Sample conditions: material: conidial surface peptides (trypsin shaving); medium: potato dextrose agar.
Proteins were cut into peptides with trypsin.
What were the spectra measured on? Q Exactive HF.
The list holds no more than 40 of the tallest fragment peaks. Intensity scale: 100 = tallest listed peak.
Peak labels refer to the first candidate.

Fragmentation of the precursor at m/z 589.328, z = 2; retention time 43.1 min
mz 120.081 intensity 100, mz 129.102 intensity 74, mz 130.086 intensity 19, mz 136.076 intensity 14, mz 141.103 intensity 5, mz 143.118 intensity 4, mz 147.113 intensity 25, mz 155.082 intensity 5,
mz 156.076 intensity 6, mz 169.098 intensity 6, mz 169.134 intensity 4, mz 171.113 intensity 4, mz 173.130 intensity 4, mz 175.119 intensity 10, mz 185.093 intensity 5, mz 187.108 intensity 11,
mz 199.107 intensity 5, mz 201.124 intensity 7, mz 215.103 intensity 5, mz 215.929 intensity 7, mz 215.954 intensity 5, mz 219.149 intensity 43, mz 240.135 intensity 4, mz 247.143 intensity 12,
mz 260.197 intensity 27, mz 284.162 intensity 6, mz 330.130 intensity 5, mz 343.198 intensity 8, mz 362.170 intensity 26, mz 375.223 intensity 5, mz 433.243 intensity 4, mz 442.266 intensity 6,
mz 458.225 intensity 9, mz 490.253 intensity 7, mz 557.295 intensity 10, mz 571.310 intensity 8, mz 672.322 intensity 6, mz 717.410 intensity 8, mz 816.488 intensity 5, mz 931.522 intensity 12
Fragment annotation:
* 147.11 = y1 +K
* 260.20 = y2 +L
* 375.22 = y3 +D
* 490.25 = y4 +D
* 717.41 = y6 +KV
* 816.49 = y7 +V
* 931.52 = y8 +D
* 247.14 = b2 +FV
* 362.17 = b3 +D
* 129.10 = y1-H2O
* 130.09 = y1-NH3
* 571.31 = y5-H2O
* 219.15 = a2
* 187.11 = internal VD-CO
* 215.10 = internal VD
* 330.13 = internal VDD
* 343.20 = internal DVK
* 442.27 = internal VDVK
* 458.23 = internal KVDD
* 120.08 = immonium F
Sequence: FVDVKVDDLK
Posterior probability: 99%
PTMs: none; Chemical formula: C54H88N12O17; Monoisotopic mass: 1176.6390 Da; Matched intensity: 77%; Bond coverage: 7 of 9; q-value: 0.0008; Specificity: one end was not made by the enzyme